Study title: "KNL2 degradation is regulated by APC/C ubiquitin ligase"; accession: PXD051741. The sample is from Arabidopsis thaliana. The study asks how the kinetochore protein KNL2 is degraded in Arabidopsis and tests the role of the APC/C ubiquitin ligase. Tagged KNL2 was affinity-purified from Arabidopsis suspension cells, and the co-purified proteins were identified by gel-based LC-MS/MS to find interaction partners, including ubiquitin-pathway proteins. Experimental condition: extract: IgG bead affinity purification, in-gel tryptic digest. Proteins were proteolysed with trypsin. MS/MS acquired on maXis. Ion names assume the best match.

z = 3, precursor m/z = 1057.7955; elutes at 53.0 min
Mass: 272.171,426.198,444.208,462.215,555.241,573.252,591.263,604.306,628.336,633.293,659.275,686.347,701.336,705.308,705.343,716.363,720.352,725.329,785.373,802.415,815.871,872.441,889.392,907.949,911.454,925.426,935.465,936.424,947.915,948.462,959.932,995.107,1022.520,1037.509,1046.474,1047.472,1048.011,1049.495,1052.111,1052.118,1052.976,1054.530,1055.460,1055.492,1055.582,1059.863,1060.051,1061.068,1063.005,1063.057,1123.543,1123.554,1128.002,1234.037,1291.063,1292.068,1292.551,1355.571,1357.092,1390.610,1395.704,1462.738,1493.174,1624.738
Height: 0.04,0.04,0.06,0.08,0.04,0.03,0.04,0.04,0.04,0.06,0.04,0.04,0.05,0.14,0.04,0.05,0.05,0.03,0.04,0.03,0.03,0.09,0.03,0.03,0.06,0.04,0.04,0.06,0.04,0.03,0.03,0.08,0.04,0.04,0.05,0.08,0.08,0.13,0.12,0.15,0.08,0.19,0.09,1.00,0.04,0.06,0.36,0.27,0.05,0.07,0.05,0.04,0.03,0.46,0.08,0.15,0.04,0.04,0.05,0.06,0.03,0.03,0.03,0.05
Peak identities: 705.343: y6 | 1128.002: y21^2 | 1234.037: y23^2 +PD | 1291.063: y24^2 +N | 1355.571: y25^2 +E | 995.107: y28^3 +SSV | 462.215: b5 | 591.263: b6 +E | 705.308: b7 +N | 959.932: y18-17^2 | 444.208: b5-18 | 573.252: b6-18 | 1052.118: p-17^3
First choice: STSSVENPDGFDDSGIDALSEVEDGDKETR
Match probability: 60%
Next best: none of these (40%)
Precursor neutral mass: 3170.365 Da